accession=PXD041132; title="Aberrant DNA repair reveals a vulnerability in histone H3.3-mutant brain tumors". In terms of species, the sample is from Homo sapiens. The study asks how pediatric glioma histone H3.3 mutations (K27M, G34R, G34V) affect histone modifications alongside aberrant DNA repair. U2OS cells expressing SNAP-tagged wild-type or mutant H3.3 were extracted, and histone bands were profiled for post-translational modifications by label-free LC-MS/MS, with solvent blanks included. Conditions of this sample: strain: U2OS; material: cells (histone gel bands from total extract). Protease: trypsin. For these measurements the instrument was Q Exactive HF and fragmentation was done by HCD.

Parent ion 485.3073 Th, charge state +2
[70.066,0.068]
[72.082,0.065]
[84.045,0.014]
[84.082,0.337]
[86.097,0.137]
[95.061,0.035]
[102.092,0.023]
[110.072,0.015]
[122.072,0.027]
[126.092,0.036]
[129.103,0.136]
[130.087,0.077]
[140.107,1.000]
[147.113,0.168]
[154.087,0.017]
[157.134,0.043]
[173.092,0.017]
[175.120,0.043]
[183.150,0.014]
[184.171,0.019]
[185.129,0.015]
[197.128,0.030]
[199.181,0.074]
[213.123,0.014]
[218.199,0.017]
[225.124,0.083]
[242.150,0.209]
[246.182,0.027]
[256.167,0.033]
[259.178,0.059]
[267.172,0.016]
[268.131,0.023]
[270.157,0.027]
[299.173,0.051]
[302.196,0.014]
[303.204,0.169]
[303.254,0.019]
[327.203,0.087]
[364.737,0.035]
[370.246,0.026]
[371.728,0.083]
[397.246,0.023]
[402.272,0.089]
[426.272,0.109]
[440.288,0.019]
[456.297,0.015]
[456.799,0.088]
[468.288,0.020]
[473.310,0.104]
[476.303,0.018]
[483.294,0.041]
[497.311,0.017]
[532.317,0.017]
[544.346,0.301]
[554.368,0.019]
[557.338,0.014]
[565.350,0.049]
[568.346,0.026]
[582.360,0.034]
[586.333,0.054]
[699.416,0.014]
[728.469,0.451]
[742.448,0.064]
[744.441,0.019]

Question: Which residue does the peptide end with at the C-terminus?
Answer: Lysine (K).

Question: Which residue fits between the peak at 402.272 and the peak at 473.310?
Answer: The gap is 71.038, which matches alanine (A), residue mass 71.037.

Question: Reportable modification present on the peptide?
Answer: Yes, the peptide carries propionylation on K2 and propionylation on K3.

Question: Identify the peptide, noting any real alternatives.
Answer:
1) GK(prop)K(prop)AAVGVK	90%

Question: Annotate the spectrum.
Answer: [(147.113, "y1"), (246.182, "y2"), (303.204, "y3"), (402.272, "y4"), (473.310, "y5"), (544.346, "y6"), (728.469, "y7"), (364.737, "y7 2+"), (456.799, "y8 2+"), (242.150, "b2"), (426.272, "b3"), (497.311, "b4"), (568.346, "b5"), (129.103, "y1-H2O"), (130.087, "y1-NH3"), (225.124, "b2-NH3"), (476.303, "prec-H2O 2+"), (256.167, "internal-K(prop)A"), (299.173, "internal-AAVG"), (327.203, "internal-K(prop)AA"), (440.288, "internal-K(prop)K(prop)A"), (72.082, "immonium V"), (84.082, "immonium K-NH3")]

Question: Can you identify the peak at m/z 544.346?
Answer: Identity of m/z 544.346: y6 - the last 6 residues (AAVGVK), charge 1+.

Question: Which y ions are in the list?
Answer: y1, y2, y3, y4, y5, y6, y7 and y8.

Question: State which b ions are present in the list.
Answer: b2, b3, b4 and b5.

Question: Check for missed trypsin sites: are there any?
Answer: None.